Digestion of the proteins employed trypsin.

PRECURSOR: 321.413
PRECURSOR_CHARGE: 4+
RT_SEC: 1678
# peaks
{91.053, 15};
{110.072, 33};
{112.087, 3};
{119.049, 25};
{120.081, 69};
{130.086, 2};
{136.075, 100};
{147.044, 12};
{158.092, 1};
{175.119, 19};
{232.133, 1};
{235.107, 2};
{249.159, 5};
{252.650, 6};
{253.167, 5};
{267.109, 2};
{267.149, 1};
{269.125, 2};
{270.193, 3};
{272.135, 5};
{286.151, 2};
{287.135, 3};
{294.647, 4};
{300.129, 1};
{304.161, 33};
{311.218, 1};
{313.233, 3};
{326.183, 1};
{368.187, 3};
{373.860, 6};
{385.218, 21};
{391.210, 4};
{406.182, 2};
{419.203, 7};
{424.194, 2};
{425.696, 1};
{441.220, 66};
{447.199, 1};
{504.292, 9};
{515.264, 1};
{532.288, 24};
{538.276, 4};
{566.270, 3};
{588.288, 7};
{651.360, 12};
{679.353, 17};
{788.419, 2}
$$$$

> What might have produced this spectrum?
YIRDFFHER
Certainty: 0.99
Runners-up: none found

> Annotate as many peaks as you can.
175.119: y(1) | 304.161: y(2) | 441.220: y(3) | 588.288: y(4) | 294.647: y(4)^2+ | 425.696: y(6)^2+ | 373.860: y(8)^3+ | 158.092: y(1)-NH3 | 286.151: y(2)-H2O | 287.135: y(2)-NH3 | 424.194: y(3)-NH3 | 249.159: a(2) | 267.109: int HE | 270.193: int IR | 272.135: int RD | 385.218: int IRD | 419.203: int RDF | 532.288: int IRDF | 566.270: int RDFF | 110.072: imm(H) | 112.087: imm(R-NH3) | 120.081: imm(F) | 136.075: imm(Y)

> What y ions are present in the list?
y1, y2, y3, y4, y6 and y8.

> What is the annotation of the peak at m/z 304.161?
At m/z 304.161: y(2), corresponding to the last 2 residues (ER), charge 1+.